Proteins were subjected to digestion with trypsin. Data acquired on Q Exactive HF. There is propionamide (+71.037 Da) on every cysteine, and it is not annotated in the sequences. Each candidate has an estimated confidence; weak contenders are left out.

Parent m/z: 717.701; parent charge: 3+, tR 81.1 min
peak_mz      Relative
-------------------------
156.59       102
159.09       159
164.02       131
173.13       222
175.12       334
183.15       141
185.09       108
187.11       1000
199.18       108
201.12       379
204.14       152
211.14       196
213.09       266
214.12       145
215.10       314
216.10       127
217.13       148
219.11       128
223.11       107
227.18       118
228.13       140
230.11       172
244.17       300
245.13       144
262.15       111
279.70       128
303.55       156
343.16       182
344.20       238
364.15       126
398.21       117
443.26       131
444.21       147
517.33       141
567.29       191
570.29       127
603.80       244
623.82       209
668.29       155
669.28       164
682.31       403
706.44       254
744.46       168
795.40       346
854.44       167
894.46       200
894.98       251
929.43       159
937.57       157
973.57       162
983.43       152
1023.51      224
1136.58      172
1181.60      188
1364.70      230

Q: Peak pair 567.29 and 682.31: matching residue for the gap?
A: Gap 115.02: aspartate (D), residue mass 115.03.

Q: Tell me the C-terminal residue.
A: Lysine (K)

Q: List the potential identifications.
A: DVQTPFVVELEVLDGHEPK - 99%

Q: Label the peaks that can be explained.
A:
ion	m/z
y2	244.17
y3(2+)	187.11
y5	567.29
y6	682.31
y7	795.40
y8	894.46
y9	1023.51
y12	1364.70
y15(2+)	854.44
b2	215.10
b3	343.16
b4	444.21
internal PFV	344.20
internal PFVV	443.26

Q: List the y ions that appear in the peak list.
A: y2, y3, y5, y6, y7, y8, y9, y12 and y15.

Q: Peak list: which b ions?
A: b2, b3 and b4.

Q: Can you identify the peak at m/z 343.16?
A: m/z 343.16, ion b3, the first 3 residues (DVQ), charge 1+.